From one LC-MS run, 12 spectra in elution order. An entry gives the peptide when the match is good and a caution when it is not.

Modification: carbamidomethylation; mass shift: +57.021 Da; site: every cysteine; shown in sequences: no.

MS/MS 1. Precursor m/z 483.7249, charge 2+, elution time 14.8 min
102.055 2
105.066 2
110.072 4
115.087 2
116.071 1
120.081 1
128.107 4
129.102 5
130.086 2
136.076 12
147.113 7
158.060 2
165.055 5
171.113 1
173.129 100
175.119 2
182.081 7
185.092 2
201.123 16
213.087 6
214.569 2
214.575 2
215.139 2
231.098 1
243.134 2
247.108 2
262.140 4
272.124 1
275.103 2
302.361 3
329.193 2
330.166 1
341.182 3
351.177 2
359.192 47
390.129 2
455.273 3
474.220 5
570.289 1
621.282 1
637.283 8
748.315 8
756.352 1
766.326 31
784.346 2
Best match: SIEYDPDK
P(correct): 99%
Marked peaks: 102.055 [Imm-E], 129.102 [y1-18], 130.086 [y1-17], 136.076 [Imm-Y], 147.113 [y1], 173.129 [a2], 185.092 [internal-DP-28], 201.123 [b2], 213.087 [internal-DP], 215.139 [internal-IE-28], 243.134 [internal-IE], 262.140 [y2], 330.166 [b3], 341.182 [y3-18], 359.192 [y3], 474.220 [y4], 637.283 [y5], 748.315 [y6-18], 766.326 [y6]

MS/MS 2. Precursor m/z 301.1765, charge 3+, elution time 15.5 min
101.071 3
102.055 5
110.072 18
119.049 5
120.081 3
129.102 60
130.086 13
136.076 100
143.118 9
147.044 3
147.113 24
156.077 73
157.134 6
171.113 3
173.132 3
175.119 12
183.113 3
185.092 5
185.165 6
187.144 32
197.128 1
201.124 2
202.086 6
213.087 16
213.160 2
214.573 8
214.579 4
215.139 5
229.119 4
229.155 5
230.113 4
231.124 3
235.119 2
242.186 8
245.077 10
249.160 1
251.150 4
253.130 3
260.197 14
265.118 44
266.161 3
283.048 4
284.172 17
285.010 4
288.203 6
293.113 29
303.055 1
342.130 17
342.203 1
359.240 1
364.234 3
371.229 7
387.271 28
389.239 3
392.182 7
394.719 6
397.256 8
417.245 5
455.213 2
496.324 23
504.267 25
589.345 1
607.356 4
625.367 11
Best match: IYEVIKH
P(correct): 99%
Marked peaks: 102.055 [Imm-E], 110.072 [Imm-H], 136.076 [Imm-Y], 156.077 [y1], 249.160 [a2], 266.161 [y2-18], 284.172 [y2], 342.203 [internal-EVI], 392.182 [internal-YEV], 394.719 [y6^2+], 397.256 [y3], 496.324 [y4], 607.356 [y5-18], 625.367 [y5]

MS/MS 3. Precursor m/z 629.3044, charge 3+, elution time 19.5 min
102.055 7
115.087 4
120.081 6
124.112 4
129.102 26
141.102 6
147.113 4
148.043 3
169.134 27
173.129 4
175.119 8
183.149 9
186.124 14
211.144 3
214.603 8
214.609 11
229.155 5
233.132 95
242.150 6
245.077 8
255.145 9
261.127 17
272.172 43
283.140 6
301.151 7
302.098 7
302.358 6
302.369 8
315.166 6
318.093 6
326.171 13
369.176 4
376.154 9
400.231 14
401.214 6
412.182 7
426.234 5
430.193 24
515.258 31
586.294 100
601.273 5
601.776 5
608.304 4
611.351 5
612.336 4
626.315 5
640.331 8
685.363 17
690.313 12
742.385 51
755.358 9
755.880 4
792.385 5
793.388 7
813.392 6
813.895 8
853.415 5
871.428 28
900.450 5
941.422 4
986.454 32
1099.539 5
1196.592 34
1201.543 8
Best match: M[+15.9949]IDGKEPLDEGVANQ[+0.9840]PR
P(correct): 60%
Not ruled out: M[+15.9949]IDGKEPLDEGVAN[+0.9840]QPR 40%
Marked peaks under the best match: 102.055 [Imm-E], 175.119 [y1], 183.149 [internal-PL-28], 186.124 [internal-GK], 211.144 [internal-PL], 233.132 [a2], 245.077 [internal-DE], 255.145 [y2-17], 261.127 [b2], 272.172 [y2], 301.151 [internal-DGK], 302.098 [internal-DEG], 315.166 [internal-GKE], 326.171 [internal-PLD], 369.176 [b4-64], 376.154 [b3], 401.214 [y3], 412.182 [internal-ANQ[+0.9840]P], 430.193 [internal-DGKE], 515.258 [y4], 586.294 [y5], 601.273 [b11^2+], 601.776 [b11^2+ iso1], 626.315 [b6-64], 685.363 [y6], 690.313 [b6], 742.385 [y7], 755.880 [y14^2+], 813.392 [y15^2+], 813.895 [y15^2+ iso1], 853.415 [y8-18], 871.428 [y8], 900.450 [b8], 986.454 [y9], 1099.539 [y10], 1196.592 [y11], 1201.543 [b11]

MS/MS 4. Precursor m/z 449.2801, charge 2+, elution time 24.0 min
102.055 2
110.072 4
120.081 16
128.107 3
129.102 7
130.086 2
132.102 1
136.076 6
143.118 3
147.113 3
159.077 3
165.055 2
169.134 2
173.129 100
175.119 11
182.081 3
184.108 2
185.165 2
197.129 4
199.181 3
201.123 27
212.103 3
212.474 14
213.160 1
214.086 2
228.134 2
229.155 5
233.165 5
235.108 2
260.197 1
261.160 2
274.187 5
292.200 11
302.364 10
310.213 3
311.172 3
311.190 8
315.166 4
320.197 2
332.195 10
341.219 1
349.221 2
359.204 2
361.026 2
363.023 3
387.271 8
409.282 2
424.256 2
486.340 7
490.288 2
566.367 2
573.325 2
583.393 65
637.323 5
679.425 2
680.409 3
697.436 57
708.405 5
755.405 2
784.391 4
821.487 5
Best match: SINPVLVR
P(correct): 99%
Marked peaks: 169.134 [internal-PV-28], 173.129 [a2], 175.119 [y1], 184.108 [internal-NP-28], 185.165 [internal-VL-28], 197.129 [internal-PV], 201.123 [b2], 212.103 [internal-NP], 213.160 [internal-VL], 228.134 [internal-IN], 274.187 [y2], 292.200 [y5^2+], 310.213 [internal-PVL], 311.172 [internal-NPV], 315.166 [b3], 349.221 [y6^2+], 387.271 [y3], 409.282 [internal-PVLV], 424.256 [internal-INPV], 486.340 [y4], 566.367 [y5-17], 583.393 [y5], 680.409 [y6-17], 697.436 [y6]

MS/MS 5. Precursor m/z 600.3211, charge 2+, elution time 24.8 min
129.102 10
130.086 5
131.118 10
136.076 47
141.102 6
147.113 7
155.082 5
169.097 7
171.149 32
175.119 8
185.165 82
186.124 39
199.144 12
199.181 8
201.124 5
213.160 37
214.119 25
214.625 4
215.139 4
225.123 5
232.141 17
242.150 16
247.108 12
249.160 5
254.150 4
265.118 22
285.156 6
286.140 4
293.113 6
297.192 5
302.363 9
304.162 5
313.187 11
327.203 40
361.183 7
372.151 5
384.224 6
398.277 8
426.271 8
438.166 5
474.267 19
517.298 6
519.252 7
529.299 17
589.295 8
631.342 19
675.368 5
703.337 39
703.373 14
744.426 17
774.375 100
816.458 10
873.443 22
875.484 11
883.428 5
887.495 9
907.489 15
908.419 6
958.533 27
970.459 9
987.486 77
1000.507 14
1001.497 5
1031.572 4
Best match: LVNVANN[+0.9840]IEGR
P(correct): 95%
Marked peaks: 175.119 [y1], 185.165 [a2], 186.124 [internal-VN-28], 213.160 [b2], 214.119 [internal-VN], 232.141 [y2], 285.156 [internal-NVA], 313.187 [internal-VNV], 327.203 [b3], 361.183 [y3], 384.224 [internal-VNVA], 398.277 [a4], 426.271 [b4], 474.267 [y4], 589.295 [y5], 703.337 [y6], 774.375 [y7], 873.443 [y8], 970.459 [y9-17], 987.486 [y9]

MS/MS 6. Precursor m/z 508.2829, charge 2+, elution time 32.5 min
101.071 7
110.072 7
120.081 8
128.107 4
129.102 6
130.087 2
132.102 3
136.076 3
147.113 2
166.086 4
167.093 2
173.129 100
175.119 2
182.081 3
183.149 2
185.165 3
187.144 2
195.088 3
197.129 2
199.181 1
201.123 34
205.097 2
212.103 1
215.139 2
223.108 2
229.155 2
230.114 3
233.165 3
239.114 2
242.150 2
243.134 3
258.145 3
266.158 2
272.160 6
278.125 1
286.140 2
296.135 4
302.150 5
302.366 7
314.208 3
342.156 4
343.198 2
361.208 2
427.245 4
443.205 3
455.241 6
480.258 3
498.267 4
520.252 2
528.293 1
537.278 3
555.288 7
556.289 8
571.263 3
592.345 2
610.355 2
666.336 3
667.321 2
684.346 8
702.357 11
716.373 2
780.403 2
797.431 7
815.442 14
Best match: TVLFGHTQL
P(correct): 99%
Marked peaks: 101.071 [Imm-Q], 110.072 [Imm-H], 120.081 [Imm-F], 132.102 [y1], 167.093 [internal-GH-28], 173.129 [a2], 195.088 [internal-GH], 201.123 [b2], 205.097 [internal-FG], 212.103 [internal-TQ-18], 230.114 [internal-TQ], 239.114 [internal-HT], 242.150 [y2-18], 243.134 [y2-17], 278.125 [internal-GHT-18], 296.135 [internal-GHT], 314.208 [b3], 342.156 [internal-FGH], 343.198 [y3-18], 361.208 [y3], 443.205 [internal-FGHT], 455.241 [internal-LFGH], 480.258 [y4-18], 498.267 [y4], 537.278 [y5-18], 555.288 [y5], 684.346 [y6-18], 702.357 [y6], 797.431 [y7-18], 815.442 [y7]

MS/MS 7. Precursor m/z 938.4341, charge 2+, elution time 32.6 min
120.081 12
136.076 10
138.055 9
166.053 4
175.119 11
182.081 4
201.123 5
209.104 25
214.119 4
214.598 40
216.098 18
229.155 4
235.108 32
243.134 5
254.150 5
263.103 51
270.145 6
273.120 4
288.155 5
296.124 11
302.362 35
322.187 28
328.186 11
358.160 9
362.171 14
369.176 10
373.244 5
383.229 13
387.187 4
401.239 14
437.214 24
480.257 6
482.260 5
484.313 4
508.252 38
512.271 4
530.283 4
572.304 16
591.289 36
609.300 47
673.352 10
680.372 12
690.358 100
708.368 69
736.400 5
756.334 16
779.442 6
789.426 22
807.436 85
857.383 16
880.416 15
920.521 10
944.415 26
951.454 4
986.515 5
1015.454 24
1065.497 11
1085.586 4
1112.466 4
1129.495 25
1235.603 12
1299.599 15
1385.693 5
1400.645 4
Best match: DFVNTGLNASTGTM[+15.9949]EFR
P(correct): 99%
Marked peaks: 120.081 [Imm-F], 175.119 [y1], 235.108 [a2], 263.103 [b2], 273.120 [internal-NTG], 322.187 [y2], 362.171 [b3], 756.334 [y6], 857.383 [y7], 880.416 [y8-64], 944.415 [y8], 951.454 [y9-64], 1015.454 [y9], 1065.497 [y10-64], 1112.466 [y10-17], 1129.495 [y10], 1235.603 [y12-64], 1299.599 [y12], 1400.645 [y13]

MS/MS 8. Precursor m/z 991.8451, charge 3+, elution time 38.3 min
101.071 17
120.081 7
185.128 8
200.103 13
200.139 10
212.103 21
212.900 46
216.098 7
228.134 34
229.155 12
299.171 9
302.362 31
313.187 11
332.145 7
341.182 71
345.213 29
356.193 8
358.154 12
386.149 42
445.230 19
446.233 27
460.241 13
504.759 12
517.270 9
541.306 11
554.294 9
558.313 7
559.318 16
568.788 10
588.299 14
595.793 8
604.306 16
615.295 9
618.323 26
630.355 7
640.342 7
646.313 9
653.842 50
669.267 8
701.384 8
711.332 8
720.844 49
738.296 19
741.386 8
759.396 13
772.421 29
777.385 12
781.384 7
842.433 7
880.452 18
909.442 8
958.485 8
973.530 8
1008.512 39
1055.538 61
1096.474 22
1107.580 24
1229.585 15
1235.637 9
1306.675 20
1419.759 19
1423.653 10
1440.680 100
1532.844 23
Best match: VDLTTHNVQVQALLPNCPADAIQEPTK picked at isotope +1
P(correct): 90%
Marked peaks: 101.071 [Imm-Q], 299.171 [internal-VQA], 313.187 [internal-QAL], 345.213 [y3], 356.193 [internal-QVQ], 504.759 [b9^2+], 554.294 [b10^2+], 615.295 [y11^2+], 618.323 [b11^2+], 653.842 [b12^2+], 701.384 [b13-18^2+], 720.844 [y13^2+], 777.385 [y14^2+], 781.384 [b7], 880.452 [b8], 958.485 [y26^3+], 1008.512 [b9], 1107.580 [b10], 1229.585 [y11], 1235.637 [b11], 1306.675 [b12], 1419.759 [b13], 1423.653 [y13-17], 1440.680 [y13], 1532.844 [b14]

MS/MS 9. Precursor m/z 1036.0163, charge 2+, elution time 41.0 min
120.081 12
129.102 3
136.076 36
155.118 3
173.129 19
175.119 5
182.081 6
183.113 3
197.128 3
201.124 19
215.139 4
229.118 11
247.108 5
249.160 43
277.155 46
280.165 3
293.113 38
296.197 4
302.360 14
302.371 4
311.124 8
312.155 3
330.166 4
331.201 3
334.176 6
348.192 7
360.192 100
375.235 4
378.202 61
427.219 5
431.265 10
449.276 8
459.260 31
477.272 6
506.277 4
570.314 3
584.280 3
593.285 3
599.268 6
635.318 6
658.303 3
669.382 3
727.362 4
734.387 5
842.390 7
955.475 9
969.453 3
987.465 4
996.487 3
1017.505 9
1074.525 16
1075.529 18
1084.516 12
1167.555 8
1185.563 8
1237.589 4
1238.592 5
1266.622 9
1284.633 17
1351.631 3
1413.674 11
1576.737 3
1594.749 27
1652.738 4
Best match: YITVPSLEGDKDIETVEY
P(correct): 75%
Marked peaks: 136.076 [Imm-Y], 173.129 [internal-TV-28], 182.081 [y1], 183.113 [internal-TV-18], 197.128 [internal-VP], 201.124 [internal-TV], 215.139 [internal-IT], 229.118 [internal-DI], 249.160 [a2], 277.155 [b2], 293.113 [y2-18], 311.124 [y2], 312.155 [internal-SLE-18], 330.166 [internal-SLE], 360.192 [b3-18], 378.202 [b3], 427.219 [internal-PSLE], 449.276 [a4], 459.260 [b4-18], 477.272 [b4], 599.268 [internal-PSLEGD], 996.487 [y8], 1075.529 [b10], 1576.737 [y14-18], 1594.749 [y14]

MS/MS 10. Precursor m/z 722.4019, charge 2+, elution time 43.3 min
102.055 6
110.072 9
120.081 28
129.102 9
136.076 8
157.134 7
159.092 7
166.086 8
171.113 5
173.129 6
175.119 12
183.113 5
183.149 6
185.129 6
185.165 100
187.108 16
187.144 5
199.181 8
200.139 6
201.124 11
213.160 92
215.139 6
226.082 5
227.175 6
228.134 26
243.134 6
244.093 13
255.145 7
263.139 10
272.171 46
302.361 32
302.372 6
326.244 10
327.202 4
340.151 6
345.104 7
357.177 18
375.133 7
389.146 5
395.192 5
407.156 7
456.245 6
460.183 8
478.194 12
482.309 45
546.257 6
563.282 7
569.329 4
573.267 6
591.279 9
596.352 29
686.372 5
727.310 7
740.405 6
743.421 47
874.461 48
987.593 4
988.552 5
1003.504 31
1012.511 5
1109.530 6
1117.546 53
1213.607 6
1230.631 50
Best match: IVLNEMFNPIPR picked at isotope +1
P(correct): 90%
Marked peaks: 102.055 [Imm-E], 120.081 [Imm-F], 175.119 [y1], 185.165 [a2], 200.139 [internal-LN-28], 213.160 [b2], 226.082 [internal-NE-18], 228.134 [internal-LN], 244.093 [internal-NE], 255.145 [y2-17], 272.171 [y2], 326.244 [b3], 327.202 [internal-VLN], 357.177 [internal-LNE], 375.133 [internal-NEM], 456.245 [internal-VLNE], 482.309 [y4], 569.329 [b5], 596.352 [y5], 743.421 [y6], 874.461 [y7], 1003.504 [y8], 1117.546 [y9], 1213.607 [y10-17], 1230.631 [y10]

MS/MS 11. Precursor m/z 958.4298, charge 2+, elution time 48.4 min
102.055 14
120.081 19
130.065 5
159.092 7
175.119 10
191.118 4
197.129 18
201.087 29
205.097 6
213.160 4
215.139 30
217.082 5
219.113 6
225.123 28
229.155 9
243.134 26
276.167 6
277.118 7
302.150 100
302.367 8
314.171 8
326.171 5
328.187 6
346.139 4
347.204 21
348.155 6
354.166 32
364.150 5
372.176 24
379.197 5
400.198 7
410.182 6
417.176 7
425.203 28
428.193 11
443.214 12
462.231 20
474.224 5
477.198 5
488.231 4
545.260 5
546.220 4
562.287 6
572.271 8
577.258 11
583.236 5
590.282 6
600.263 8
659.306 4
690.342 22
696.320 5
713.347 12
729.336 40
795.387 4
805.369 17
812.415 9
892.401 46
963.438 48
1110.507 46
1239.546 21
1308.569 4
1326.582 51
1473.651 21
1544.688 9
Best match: ELEAFSQ[+0.9840]FASDLDDATR
P(correct): 99%
Marked peaks: 102.055 [a1], 120.081 [Imm-F], 175.119 [y1], 191.118 [internal-AF-28], 201.087 [internal-EA], 215.139 [a2], 217.082 [internal-SQ[+0.9840]], 219.113 [internal-AF], 225.123 [b2-18], 243.134 [b2], 276.167 [y2], 277.118 [internal-Q[+0.9840]F], 314.171 [internal-LEA], 346.139 [internal-FSQ[+0.9840]-18], 347.204 [y3], 348.155 [internal-EAF], 354.166 [b3-18], 364.150 [internal-FSQ[+0.9840]], 372.176 [b3], 425.203 [b4-18], 443.214 [b4], 462.231 [y4], 562.287 [a5], 572.271 [b5-18], 577.258 [y5], 590.282 [b5], 659.306 [b6-18], 690.342 [y6], 805.369 [y7], 892.401 [y8], 963.438 [y9], 1110.507 [y10], 1239.546 [y11], 1308.569 [y12-18], 1326.582 [y12], 1473.651 [y13], 1544.688 [y14]

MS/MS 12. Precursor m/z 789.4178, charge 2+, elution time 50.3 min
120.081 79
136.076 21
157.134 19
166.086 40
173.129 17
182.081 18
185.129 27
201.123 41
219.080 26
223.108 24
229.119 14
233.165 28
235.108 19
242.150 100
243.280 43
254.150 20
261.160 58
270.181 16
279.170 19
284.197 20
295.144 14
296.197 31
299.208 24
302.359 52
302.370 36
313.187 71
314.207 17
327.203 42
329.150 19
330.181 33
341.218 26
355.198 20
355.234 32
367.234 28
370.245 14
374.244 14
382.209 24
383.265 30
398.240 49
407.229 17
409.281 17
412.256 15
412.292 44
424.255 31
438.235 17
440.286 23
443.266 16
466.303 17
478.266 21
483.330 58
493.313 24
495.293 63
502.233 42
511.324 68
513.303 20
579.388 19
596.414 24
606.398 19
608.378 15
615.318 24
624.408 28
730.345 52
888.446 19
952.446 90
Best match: LQALSIPSVAM[+15.9949]IDGF
P(correct): 85%
Marked peaks: 120.081 [Imm-F], 166.086 [y1], 223.108 [y2], 242.150 [b2], 296.197 [internal-LSI-18], 313.187 [b3], 314.207 [internal-LSI], 355.198 [internal-PSVA], 495.293 [b5-18], 502.233 [internal-PSVAM[+15.9949]], 513.303 [b5], 608.378 [b6-18], 615.318 [internal-PSVAM[+15.9949]I], 888.446 [y9-64], 952.446 [y9]

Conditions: Organism: Legionella pneumophila. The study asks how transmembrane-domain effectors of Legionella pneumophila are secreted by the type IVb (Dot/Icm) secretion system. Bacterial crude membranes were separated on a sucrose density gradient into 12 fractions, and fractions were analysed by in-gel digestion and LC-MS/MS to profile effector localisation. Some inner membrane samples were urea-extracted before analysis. Peptides were produced with trypsin as the protease. Which instrument and fragmentation? Q Exactive and HCD.